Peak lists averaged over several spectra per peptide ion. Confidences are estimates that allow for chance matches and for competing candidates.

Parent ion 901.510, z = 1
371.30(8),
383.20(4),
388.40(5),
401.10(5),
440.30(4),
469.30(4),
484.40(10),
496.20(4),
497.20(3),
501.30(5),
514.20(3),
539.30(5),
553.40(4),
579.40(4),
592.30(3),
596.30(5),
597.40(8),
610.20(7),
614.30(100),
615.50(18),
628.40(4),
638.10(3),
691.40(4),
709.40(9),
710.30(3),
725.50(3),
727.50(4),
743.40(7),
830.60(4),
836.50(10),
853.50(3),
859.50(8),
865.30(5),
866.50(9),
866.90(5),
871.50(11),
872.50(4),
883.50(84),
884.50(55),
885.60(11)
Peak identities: y6+ 614.30 | precursor-H2O+ 883.50 | b8-H2O+ 709.40 | y6-NH3+ 597.40 | b8-H2O+ iso1 710.30
Proposed sequence: ASELLGGVR, 99%
Modifications: none | Formula: C38H68N12O13 | From protein: Fumarate hydratase class II (fumC, P05042) | Protein's organism: Escherichia coli | Order not shown by the fragments: A1-E3, L4-R9

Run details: The sample was sourced from Escherichia coli. The spectra were recorded with CID fragmentation. Expect fragment mass errors of up to 0.5 m/z.